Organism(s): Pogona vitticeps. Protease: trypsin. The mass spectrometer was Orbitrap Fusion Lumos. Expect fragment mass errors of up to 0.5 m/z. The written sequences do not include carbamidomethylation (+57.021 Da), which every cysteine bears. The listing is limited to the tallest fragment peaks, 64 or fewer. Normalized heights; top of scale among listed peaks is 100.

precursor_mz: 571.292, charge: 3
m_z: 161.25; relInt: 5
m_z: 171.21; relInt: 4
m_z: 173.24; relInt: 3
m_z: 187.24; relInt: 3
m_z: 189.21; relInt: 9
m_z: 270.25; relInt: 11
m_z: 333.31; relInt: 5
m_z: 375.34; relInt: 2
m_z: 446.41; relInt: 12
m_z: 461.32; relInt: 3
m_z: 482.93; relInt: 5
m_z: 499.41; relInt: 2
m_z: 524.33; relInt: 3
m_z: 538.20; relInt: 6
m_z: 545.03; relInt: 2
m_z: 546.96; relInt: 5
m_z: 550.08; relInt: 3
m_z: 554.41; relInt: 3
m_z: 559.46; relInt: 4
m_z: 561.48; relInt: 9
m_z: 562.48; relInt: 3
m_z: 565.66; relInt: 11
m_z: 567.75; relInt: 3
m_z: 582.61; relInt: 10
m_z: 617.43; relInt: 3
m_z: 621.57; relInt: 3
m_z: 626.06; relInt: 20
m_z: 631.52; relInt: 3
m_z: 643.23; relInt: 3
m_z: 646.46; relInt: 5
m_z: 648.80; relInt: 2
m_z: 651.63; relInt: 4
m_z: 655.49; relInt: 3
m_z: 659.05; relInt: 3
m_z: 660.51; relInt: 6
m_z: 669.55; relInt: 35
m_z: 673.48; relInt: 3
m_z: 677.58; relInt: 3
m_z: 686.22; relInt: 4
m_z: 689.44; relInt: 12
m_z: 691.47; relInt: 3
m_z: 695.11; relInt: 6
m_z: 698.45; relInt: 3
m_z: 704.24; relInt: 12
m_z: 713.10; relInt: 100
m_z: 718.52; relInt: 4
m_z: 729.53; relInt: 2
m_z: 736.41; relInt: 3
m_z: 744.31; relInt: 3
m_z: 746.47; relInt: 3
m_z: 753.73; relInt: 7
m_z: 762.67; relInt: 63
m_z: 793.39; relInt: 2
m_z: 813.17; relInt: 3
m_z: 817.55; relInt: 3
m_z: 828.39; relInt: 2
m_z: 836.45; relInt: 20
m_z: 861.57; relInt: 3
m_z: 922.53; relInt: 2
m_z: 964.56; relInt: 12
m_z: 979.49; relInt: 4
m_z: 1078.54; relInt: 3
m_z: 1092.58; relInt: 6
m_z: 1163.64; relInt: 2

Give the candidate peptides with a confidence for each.
STVSSSAQKFQDLGTR
Confidence: firm
Alternatives: none in contention

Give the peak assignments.
a2 161.25 | b2-H2O 171.21 | b2 189.21 | b3-H2O 270.25 | y3 333.31 | b4 375.34 | y4 446.41 | y8++ 482.93 | y9++ 546.96 | y5 561.48 | y5 isotope 562.48 | prec-H2O+++ 565.66 | y10++ 582.61 | y11++ 626.06 | y12++ 669.55 | y6 689.44 | y13-H2O++ 704.24 | y13++ 713.10 | y14++ 762.67 | y15++ 813.17 | y7 836.45 | y8 964.56 | y9 1092.58 | y10 1163.64

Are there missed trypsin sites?
The enzyme failed to cut after K9, giving a count of 1.

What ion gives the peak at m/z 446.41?
The ion observed at m/z 446.41 is y4. It represents the last 4 residues (LGTR), charge 1+.

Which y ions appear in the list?
y3, y4, y5, y6, y7, y8, y9, y10, y11, y12, y13, y14 and y15.